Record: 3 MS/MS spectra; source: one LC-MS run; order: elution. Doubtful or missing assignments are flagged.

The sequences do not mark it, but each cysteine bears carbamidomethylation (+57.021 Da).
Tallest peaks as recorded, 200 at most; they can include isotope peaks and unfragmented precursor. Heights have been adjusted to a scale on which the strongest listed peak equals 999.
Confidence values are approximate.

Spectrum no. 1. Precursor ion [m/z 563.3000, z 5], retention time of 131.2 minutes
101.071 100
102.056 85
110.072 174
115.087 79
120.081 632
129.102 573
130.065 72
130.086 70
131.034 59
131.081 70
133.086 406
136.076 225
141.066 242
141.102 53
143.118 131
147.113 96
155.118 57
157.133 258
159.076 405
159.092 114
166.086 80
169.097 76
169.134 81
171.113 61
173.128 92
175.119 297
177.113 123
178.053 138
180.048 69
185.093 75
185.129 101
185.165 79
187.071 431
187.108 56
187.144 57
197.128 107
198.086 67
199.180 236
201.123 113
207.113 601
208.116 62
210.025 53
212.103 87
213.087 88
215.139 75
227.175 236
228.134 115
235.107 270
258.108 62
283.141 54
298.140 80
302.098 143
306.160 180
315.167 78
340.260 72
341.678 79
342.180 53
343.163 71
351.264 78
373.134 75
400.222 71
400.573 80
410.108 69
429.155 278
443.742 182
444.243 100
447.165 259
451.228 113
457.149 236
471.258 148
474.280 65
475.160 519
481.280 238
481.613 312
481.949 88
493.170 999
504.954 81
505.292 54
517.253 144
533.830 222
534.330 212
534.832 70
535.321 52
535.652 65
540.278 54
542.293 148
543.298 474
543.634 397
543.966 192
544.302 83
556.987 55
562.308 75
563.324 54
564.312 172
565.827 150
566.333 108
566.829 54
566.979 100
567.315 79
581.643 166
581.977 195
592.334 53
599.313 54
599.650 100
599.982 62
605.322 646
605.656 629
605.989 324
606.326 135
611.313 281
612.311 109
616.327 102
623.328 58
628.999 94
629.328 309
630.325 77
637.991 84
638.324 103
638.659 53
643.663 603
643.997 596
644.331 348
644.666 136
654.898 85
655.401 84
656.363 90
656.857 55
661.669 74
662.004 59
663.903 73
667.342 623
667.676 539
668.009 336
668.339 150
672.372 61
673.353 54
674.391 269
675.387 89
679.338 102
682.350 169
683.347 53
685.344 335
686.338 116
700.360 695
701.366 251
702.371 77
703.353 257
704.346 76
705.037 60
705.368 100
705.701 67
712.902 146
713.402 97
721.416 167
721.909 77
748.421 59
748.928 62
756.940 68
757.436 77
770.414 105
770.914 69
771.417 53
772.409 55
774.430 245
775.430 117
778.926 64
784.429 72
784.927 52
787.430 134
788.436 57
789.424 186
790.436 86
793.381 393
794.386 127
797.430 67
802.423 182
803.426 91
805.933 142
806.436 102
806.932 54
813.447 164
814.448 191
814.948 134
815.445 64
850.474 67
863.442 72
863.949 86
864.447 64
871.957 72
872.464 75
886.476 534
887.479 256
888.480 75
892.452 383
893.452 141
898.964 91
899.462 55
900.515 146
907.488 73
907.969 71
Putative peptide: KAEAAASALADADADLEERLKNLRRD (probable)
Fragment ions:
m/z 102.056: Imm-E
m/z 258.108: int ADA
m/z 302.098: int DAD
m/z 306.160: b7-H2O^2+
m/z 315.167: b7^2+
m/z 341.678: b8-H2O^2+
m/z 342.180: b8-H2O^2+ isotope
m/z 343.163: int AEAA
m/z 373.134: int ADAD
m/z 400.222: b4
m/z 400.573: y9^3+
m/z 471.258: b5
m/z 481.280: y11^3+
m/z 481.613: y11^3+ isotope
m/z 481.949: y11^3+ 2nd isotope
m/z 542.293: b6
m/z 543.298: y13^3+
m/z 543.634: y13^3+ isotope
m/z 543.966: y13^3+ 2nd isotope
m/z 544.302: y13^3+ 3rd isotope
m/z 581.643: y14^3+
m/z 581.977: y14^3+ isotope
m/z 605.322: y15^3+
m/z 605.656: y15^3+ isotope
m/z 605.989: y15^3+ 2nd isotope
m/z 606.326: y15^3+ 3rd isotope
m/z 611.313: b7-H2O
m/z 612.311: b7-H2O isotope
m/z 629.328: b7
m/z 630.325: b7 isotope
m/z 643.663: y16^3+
m/z 643.997: y16^3+ isotope
m/z 644.331: y16^3+ 2nd isotope
m/z 644.666: y16^3+ 3rd isotope
m/z 656.363: y10-NH3^2+
m/z 667.342: y17^3+
m/z 667.676: y17^3+ isotope
m/z 668.009: y17^3+ 2nd isotope
m/z 668.339: y17^3+ 3rd isotope
m/z 672.372: a8
m/z 682.350: b8-H2O
m/z 683.347: b8-H2O isotope
m/z 700.360: b8
m/z 701.366: b8 isotope
m/z 702.371: b8 2nd isotope
m/z 705.037: y18^3+
m/z 705.368: y18^3+ isotope
m/z 705.701: y18^3+ 2nd isotope
m/z 712.902: y11-NH3^2+
m/z 713.402: y11-NH3^2+ isotope
m/z 721.416: y11^2+
m/z 770.414: y12-NH3^2+
m/z 770.914: y12-NH3^2+ isotope
m/z 771.417: y12-NH3^2+ 2nd isotope
m/z 778.926: y12^2+
m/z 805.933: y13-NH3^2+
m/z 806.436: y13-NH3^2+ isotope
m/z 806.932: y13-NH3^2+ 2nd isotope
m/z 813.447: b9
m/z 814.448: y13^2+
m/z 814.948: y13^2+ isotope
m/z 815.445: y13^2+ 2nd isotope
m/z 863.442: y14-NH3^2+
m/z 863.949: y14-NH3^2+ isotope
m/z 864.447: y14-NH3^2+ 2nd isotope
m/z 871.957: y14^2+
m/z 872.464: y14^2+ isotope
m/z 898.964: y15-NH3^2+
m/z 899.462: y15-NH3^2+ isotope
m/z 907.488: y15^2+

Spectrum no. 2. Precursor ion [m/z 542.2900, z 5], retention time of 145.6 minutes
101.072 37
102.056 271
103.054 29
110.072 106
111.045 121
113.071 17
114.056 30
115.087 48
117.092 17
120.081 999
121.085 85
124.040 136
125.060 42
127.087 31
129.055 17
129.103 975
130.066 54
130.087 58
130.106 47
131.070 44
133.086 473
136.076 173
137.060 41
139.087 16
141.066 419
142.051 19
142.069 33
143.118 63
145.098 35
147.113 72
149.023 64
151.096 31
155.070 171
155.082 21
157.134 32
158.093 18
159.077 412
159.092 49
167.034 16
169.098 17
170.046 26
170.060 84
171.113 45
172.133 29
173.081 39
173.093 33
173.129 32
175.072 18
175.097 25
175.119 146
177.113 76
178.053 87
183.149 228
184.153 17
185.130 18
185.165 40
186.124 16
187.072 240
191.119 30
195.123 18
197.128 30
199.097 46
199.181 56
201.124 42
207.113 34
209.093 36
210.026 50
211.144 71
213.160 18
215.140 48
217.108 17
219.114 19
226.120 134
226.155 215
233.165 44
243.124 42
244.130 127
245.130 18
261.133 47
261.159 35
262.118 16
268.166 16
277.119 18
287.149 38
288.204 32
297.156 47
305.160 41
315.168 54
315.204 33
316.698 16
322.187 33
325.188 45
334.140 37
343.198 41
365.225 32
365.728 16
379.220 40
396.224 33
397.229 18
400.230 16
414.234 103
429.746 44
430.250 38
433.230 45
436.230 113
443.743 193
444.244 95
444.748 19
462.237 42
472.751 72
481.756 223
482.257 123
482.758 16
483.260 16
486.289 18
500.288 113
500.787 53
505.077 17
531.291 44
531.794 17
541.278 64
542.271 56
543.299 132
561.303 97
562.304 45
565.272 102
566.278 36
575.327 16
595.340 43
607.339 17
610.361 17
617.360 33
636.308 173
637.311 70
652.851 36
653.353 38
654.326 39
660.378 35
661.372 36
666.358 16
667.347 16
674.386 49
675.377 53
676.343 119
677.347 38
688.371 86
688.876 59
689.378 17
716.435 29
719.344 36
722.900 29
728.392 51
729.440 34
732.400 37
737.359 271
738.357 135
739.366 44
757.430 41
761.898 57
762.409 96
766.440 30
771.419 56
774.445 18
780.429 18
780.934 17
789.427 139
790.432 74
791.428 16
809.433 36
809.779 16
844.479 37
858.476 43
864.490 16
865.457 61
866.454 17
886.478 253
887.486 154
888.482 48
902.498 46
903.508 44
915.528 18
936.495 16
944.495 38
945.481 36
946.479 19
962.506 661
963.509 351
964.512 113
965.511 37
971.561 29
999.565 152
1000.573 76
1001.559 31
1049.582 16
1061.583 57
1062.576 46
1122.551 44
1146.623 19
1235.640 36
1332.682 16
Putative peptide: GEPLGRVSFELFADKVPKTAENFR (confident)
Fragment ions:
m/z 102.056: Imm-E
m/z 120.081: Imm-F
m/z 121.085: Imm-F isotope
m/z 158.093: y1-NH3
m/z 159.077: a2
m/z 175.119: y1
m/z 187.072: b2
m/z 268.166: int PLG
m/z 297.156: b6-NH3^2+
m/z 305.160: y2-NH3
m/z 315.168: int ADK
m/z 322.187: y2
m/z 334.140: int FAD
m/z 343.198: int DKV
m/z 400.230: int GRVS
m/z 414.234: int ADKV
m/z 433.230: y7^2+
m/z 436.230: y3
m/z 462.237: int FADK
m/z 472.751: y8-H2O^2+
m/z 481.756: y8^2+
m/z 482.257: y8^2+ isotope
m/z 482.758: y8^2+ 2nd isotope
m/z 483.260: y8^2+ 3rd isotope
m/z 505.077: y22^5+
m/z 531.291: y9^2+
m/z 531.794: y9^2+ isotope
m/z 565.272: y4
m/z 566.278: y4 isotope
m/z 595.340: y10^2+
m/z 636.308: y5
m/z 637.311: y5 isotope
m/z 652.851: y11^2+
m/z 653.353: y11^2+ isotope
m/z 688.371: y12^2+
m/z 688.876: y12^2+ isotope
m/z 689.378: y12^2+ 2nd isotope
m/z 719.344: y6-H2O
m/z 737.359: y6
m/z 738.357: y6 isotope
m/z 739.366: y6 2nd isotope
m/z 761.898: y13^2+
m/z 809.433: y14-H2O^2+
m/z 865.457: y7
m/z 866.454: y7 isotope
m/z 944.495: y8-H2O
m/z 945.481: y8-NH3
m/z 946.479: y8-NH3 isotope
m/z 962.506: y8
m/z 963.509: y8 isotope
m/z 964.512: y8 2nd isotope
m/z 965.511: y8 3rd isotope
m/z 1061.583: y9
m/z 1332.682: b12

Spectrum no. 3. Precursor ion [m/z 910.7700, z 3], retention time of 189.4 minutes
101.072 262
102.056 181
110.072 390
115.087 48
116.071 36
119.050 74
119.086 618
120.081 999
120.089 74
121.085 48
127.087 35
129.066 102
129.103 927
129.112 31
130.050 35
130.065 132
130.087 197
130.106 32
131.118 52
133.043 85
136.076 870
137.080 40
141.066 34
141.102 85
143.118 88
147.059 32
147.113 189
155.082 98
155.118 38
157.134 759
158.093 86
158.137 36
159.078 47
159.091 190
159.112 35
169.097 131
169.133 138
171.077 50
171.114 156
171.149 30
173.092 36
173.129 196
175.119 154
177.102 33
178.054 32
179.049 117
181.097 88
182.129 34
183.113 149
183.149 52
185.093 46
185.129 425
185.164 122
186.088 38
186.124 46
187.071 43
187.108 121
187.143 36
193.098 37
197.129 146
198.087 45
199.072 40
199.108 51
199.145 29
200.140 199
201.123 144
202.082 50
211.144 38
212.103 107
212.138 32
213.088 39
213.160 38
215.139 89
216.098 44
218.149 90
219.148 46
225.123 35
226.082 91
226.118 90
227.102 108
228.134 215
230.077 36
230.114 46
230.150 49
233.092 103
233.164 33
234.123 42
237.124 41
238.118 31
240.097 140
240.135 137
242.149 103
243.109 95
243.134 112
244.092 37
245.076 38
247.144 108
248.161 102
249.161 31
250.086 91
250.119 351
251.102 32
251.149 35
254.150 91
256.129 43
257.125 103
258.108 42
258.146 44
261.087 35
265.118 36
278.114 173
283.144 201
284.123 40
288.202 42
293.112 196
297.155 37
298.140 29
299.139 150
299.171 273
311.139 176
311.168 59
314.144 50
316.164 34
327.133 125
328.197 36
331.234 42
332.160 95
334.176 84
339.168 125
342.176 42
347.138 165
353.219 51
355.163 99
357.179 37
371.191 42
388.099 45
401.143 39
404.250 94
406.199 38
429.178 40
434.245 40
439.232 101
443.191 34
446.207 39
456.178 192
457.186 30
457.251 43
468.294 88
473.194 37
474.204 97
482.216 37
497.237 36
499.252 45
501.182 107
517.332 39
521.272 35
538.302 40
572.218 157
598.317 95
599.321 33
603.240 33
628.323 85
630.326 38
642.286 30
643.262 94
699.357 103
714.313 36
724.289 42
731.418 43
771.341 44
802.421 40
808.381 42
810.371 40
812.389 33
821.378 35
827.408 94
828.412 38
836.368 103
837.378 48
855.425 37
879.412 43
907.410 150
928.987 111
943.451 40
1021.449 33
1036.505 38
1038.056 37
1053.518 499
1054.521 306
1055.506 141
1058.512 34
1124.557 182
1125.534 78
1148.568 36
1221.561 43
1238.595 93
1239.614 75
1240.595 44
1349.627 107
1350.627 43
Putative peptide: ALNYSVFYYEIQNAPEQACHLAK selected as M+1 (possible); else ALNYSVFYYEIQ(+0.98)NAPEQACHLAK (unlikely)
Either deamidation, or the instrument picked a heavier isotope.
Fragment ions, assuming the first:
m/z 101.072: Imm-Q
m/z 102.056: Imm-E
m/z 110.072: Imm-H
m/z 120.081: Imm-F
m/z 121.085: Imm-F isotope
m/z 129.103: y1-H2O
m/z 130.087: y1-NH3
m/z 133.043: Imm-C(cam)
m/z 136.076: Imm-Y
m/z 137.080: Imm-Y isotope
m/z 147.113: y1
m/z 157.134: a2
m/z 158.137: a2 isotope
m/z 185.129: b2
m/z 200.140: y2-H2O
m/z 201.123: y2-NH3
m/z 218.149: y2
m/z 298.140: int APE
m/z 299.171: b3
m/z 314.144: int QNA
m/z 316.164: int SVF-H2O
m/z 331.234: y3
m/z 334.176: int SVF
m/z 355.163: int PEQ
m/z 371.191: int EIQ
m/z 406.199: int YEI
m/z 456.178: int YYE
m/z 468.294: y4
m/z 474.204: int FYY
m/z 482.216: int ACHL
m/z 497.237: int YSVF
m/z 628.323: y5
m/z 630.326: b6-H2O
m/z 699.357: y6
m/z 827.408: y7
m/z 828.412: y7 isotope
m/z 1053.518: y9
m/z 1054.521: y9 isotope
m/z 1124.557: y10
m/z 1125.534: y19-H2O^2+
m/z 1221.561: y11-NH3
m/z 1238.595: y11
m/z 1349.627: y12-NH3
m/z 1350.627: y12-NH3 isotope

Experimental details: The analysed material came from Homo sapiens. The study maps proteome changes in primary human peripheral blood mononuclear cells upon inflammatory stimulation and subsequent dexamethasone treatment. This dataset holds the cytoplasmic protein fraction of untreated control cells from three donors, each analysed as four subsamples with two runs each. Sample details: material: peripheral blood mononuclear cells; treatment: untreated control; extract: cytoplasmic proteins; method: LC-MS/MS, Q Exactive. Ion dissociation was performed by HCD.